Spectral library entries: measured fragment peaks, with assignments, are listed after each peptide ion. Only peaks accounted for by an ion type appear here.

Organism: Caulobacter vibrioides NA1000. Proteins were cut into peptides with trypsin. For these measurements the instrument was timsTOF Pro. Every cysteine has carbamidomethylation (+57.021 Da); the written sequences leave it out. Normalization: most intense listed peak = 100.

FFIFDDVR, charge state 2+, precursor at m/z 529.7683
267.146 34 a2+
274.188 32 y2+
295.141 8 b2+
376.184 3 internal IFD
378.128 3 internal FDD
389.215 10 y3+
486.229 6 y4-H2O+
491.211 5 internal IFDD
504.240 12 y4+
634.279 5 y5-NH3+
651.308 100 y5+
747.379 5 y6-NH3+
764.389 79 y6+
911.456 18 y7+
Est. probability: 99%

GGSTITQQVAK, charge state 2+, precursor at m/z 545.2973
257.123 4 internal QQ
285.118 5 b4-H2O+
303.125 2 b4+
317.213 2 y3+
358.171 2 internal TQQ
388.215 6 a5+
398.202 11 b5-H2O+
416.214 1 b5+
435.753 2 y8-H2O++
445.277 8 y4+
499.246 1 b6-H2O+
507.776 2 y10-H2O++
517.265 2 b6+
556.307 5 y5-NH3+
573.332 14 y5+
627.308 2 b7-H2O+
656.368 2 y6-H2O+
657.356 4 y6-NH3+
674.380 100 y6+
773.376 1 b8+
787.466 36 y7+
870.504 2 y8-H2O+
872.446 2 b9+
888.519 7 y8+
925.478 2 b10-H2O+
943.479 2 b10+
957.529 2 y9-H2O+
Est. probability: 99%

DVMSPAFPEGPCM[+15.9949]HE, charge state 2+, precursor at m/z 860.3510
187.108 4 a2+
316.163 20 internal PAF
346.142 15 b3+
403.198 4 internal SPAF
415.158 5 b4-H2O+
433.173 27 b4+
530.225 10 b5+
560.215 3 y9++
560.718 4 y9++ iso1
592.179 3 y4+
601.271 17 b6+
689.231 8 y5+
730.313 15 b7-H2O+
746.259 29 y6+
748.333 56 b7+
908.349 10 y8-CH4SO+
972.356 100 y8+
1119.427 22 y9+
1287.514 8 y11+
1374.543 5 y12+
1719.685 28 precursor+
Est. probability: 90%

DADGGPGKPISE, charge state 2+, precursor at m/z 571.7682
235.091 10 y2+
283.175 12 internal PGK
298.173 2 internal PIS
302.102 4 b3+
340.199 2 internal GPGK
341.106 2 b4-H2O+
359.117 4 b4+
383.704 2 y8-H2O++
398.127 5 b5-H2O+
416.140 16 b5+
427.217 4 y4-H2O+
445.226 29 y4+
493.309 9 internal PGKPI
552.202 5 b7-H2O+
580.343 8 internal PGKPIS
630.345 17 y6+
680.297 4 b8-H2O+
698.310 13 b8+
709.386 4 y7-H2O+
727.396 100 y7+
766.406 2 y8-H2O+
777.345 3 b9-H2O+
784.418 29 y8+
823.434 3 y9-H2O+
841.439 23 y9+
890.436 5 b10-H2O+
908.445 25 b10+
938.453 4 y10-H2O+
956.472 23 y10+
977.472 3 b11-H2O+
995.487 3 b11+
Est. probability: 99%

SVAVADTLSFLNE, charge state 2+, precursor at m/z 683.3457
245.074 36 y2-NH3+
258.143 52 b3+
262.103 28 y2+
339.205 29 b4-H2O+
357.173 41 y3-H2O+
357.210 54 b4+
428.250 34 b5+
592.261 35 y5-NH3+
644.320 83 b7+
729.408 55 a8+
739.398 64 b8-H2O+
757.407 79 b8+
805.413 33 y7-H2O+
823.404 58 y7+
826.432 46 b9-H2O+
973.503 100 b10-H2O+
1009.494 41 y9+
Est. probability: 99%